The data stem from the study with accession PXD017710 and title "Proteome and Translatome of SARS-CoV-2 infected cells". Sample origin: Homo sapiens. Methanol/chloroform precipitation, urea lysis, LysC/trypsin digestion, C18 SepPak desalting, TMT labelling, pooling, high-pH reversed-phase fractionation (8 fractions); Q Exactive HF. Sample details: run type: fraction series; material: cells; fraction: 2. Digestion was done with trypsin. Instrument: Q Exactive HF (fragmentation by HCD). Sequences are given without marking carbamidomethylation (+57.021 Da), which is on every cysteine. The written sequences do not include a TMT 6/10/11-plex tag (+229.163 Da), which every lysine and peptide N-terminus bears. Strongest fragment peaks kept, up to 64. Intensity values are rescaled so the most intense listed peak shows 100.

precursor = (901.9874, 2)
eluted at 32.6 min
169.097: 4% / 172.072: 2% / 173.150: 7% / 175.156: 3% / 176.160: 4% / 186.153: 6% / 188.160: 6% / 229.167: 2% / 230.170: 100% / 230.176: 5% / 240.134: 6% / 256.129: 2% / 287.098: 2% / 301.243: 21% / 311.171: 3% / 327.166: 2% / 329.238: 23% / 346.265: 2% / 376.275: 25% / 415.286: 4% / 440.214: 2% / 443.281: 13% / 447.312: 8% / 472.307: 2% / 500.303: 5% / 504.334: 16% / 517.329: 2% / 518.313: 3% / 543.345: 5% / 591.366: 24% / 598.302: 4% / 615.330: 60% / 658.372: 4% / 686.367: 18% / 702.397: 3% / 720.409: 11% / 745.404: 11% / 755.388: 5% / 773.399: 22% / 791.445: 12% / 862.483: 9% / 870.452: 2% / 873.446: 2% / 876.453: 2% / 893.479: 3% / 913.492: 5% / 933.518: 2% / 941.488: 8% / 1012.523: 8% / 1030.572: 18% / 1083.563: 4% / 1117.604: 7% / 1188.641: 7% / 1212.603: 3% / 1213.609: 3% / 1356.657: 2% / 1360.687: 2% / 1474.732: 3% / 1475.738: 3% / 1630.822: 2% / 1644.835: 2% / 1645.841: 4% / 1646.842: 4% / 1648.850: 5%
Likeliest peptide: VNGDASPAAAESGAK 0.99
Modified residues: only the fixed ones
Molecular formula: C70[13C]8H129N19[15N]2O27
Calculated monoisotopic mass: 1801.9576 Da
Error: +1.5 ppm
Intensity explained: 89%
Bonds covered: 14 of 14
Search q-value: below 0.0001
From protein: Myristoylated alanine-rich C-kinase substrate (MARCKS, P29966)
Protein positions: 41-55
Interpreted peaks: {"y1": 376.28, "y2": 447.31, "y3": 504.33, "y4": 591.37, "y5": 720.41, "y6": 791.45, "y7": 862.48, "y8": 933.52, "y9": 1030.57, "y10": 1117.60, "y11": 1188.64, "y13": 1360.69, "y14": 1474.73, "b1": 329.24, "b2": 443.28, "b3": 500.30, "b4": 615.33, "b5": 686.37, "b6": 773.40, "b7": 870.45, "b8": 941.49, "b9": 1012.52, "b10": 1083.56, "b11": 1212.60, "b13": 1356.66, "y5-H2O": 702.40, "b4-NH3": 598.30, "b6-H2O": 755.39, "a1": 301.24, "a2": 415.29, "a3": 472.31, "a5": 658.37, "a6": 745.40, "a8": 913.49, "p-NH3++": 893.48, "internal PA": 169.10, "internal NG": 172.07, "internal PAA": 240.13, "internal ASP": 256.13, "internal NGD": 287.10, "internal PAAA": 311.17, "internal ASPA": 327.17, "internal PAAAE": 440.21, "tag ion": 230.17, "b11 iso1": 1213.61, "y14 iso1": 1475.74}